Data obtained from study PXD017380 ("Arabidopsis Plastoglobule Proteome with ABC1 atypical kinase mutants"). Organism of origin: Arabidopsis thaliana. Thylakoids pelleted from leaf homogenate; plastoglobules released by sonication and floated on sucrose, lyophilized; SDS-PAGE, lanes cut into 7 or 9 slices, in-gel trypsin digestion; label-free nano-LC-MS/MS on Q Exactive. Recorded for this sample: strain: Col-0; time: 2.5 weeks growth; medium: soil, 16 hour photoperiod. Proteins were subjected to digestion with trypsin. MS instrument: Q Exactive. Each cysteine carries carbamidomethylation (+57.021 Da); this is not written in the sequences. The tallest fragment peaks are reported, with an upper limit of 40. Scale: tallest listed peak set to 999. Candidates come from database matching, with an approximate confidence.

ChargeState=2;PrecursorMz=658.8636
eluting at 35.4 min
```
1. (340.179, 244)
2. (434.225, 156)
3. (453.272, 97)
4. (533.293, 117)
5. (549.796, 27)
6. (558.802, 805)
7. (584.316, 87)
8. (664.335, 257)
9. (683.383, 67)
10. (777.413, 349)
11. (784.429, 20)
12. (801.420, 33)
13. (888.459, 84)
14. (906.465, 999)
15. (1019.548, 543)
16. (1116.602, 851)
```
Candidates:
1. TVPLEIMVTGEK	99%
Share of listed intensity explained: 94%
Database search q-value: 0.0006
Order taken from the database: T1-V2, T9-K12
Peak identities: 906.465: y8; 1116.602: y10; 558.802: y10^2+; 1019.548: y9; 777.413: y7; 664.335: y6; 434.225: y4; 533.293: y5; 453.272: internal-PLEI; 584.316: internal-PLEIM; 888.459: y8-H2O; 683.383: internal-PLEIMV; 549.796: y10-H2O^2+; 784.429: b7